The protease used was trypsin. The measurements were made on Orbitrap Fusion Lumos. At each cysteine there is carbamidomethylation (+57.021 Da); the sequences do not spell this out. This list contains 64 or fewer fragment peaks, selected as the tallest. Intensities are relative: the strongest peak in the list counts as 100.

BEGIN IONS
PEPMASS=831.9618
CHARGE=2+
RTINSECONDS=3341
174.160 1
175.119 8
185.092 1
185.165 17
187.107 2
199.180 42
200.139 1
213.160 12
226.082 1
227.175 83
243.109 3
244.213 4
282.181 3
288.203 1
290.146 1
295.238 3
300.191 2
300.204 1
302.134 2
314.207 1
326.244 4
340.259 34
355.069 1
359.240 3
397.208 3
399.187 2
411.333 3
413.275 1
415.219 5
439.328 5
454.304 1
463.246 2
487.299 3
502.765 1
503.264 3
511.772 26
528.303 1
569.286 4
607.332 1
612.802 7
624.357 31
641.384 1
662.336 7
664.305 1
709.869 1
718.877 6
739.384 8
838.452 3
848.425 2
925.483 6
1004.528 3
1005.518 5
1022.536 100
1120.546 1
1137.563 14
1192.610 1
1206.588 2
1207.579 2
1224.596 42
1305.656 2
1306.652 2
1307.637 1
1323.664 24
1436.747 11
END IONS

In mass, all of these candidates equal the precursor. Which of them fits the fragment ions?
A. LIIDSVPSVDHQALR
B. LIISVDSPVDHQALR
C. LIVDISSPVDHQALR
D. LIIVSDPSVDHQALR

Which one? D, LIIVSDPSVDHQALR.

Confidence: very high
Fragment annotation:
m/z 175.119: y1
m/z 185.092: internal PS
m/z 185.165: internal IV-28
m/z 187.107: internal VS
m/z 199.180: a2
m/z 213.160: internal IV
m/z 227.175: b2
m/z 282.181: internal IVS-18
m/z 288.203: y2
m/z 300.191: internal IVS
m/z 302.134: internal VSD
m/z 326.244: internal IIV
m/z 340.259: b3
m/z 359.240: y3
m/z 399.187: internal VSDP
m/z 411.333: a4
m/z 413.275: internal IIVS
m/z 415.219: internal IVSD
m/z 439.328: b4
m/z 463.246: y8(2+)
m/z 487.299: y4
m/z 502.765: y9-18(2+)
m/z 503.264: y9-17(2+)
m/z 511.772: y9(2+)
m/z 569.286: y10(2+)
m/z 607.332: y5-17
m/z 612.802: y11(2+)
m/z 624.357: y5
m/z 641.384: b6
m/z 662.336: y12(2+)
m/z 664.305: internal PSVDHQ
m/z 709.869: y13-18(2+)
m/z 718.877: y13(2+)
m/z 739.384: y6
m/z 838.452: y7
m/z 925.483: y8
m/z 1004.528: y9-18
m/z 1005.518: y9-17
m/z 1022.536: y9
m/z 1120.546: y10-17
m/z 1137.563: y10
m/z 1206.588: y11-18
m/z 1207.579: y11-17
m/z 1224.596: y11
m/z 1305.656: y12-18
m/z 1306.652: y12-18 isotope
m/z 1323.664: y12
m/z 1436.747: y13